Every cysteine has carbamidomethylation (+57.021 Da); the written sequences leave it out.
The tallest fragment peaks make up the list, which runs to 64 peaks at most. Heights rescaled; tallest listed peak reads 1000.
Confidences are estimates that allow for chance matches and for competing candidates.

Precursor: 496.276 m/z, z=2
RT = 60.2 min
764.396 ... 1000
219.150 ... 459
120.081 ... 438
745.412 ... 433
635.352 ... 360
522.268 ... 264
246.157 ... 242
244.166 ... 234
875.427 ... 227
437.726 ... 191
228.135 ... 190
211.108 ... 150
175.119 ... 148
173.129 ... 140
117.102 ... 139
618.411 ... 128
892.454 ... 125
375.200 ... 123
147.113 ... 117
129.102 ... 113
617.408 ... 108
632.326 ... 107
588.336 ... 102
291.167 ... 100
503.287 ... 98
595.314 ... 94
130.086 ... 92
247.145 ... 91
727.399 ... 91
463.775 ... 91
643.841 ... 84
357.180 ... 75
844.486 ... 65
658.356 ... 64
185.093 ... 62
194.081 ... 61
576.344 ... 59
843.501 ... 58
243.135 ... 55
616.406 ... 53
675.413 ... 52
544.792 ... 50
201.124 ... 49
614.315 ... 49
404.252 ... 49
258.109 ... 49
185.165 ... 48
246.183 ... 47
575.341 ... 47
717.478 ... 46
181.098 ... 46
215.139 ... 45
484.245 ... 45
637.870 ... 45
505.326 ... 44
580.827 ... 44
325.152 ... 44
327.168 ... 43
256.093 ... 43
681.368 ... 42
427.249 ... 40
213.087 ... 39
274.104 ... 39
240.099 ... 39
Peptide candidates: {"FVLETGTPK": "99%"}
Formula: C46H74N10O14
Calculated mass: 990.5386 Da
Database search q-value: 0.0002
Protein's organism: Mycobacterium tuberculosis
Peak labels: {"immonium F": 120.081, "y1-H2O": 129.102, "y1-NH3": 130.086, "y1": 147.113, "a2": 219.150, "y2": 244.166, "b2": 247.145, "y5": 503.287, "y6-H2O": 614.315, "y6": 632.326, "y7-H2O": 727.399, "y7": 745.412, "y8": 844.486}
Apparently also in the isolation window: VQELFEAR [z=2] - y1 175.119, b2 228.135, y2 246.157, b3 357.180, y3 375.200, y4 522.268, y5 635.352, y6 764.396, y7 892.454

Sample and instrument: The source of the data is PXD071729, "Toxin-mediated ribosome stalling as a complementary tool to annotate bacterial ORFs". This one is from Mycobacterium tuberculosis H37Rv. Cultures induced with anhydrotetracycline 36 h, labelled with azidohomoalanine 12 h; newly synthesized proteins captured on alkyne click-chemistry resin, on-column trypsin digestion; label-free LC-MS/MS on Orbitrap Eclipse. Protease: trypsin. Acquisition was done on Orbitrap Eclipse.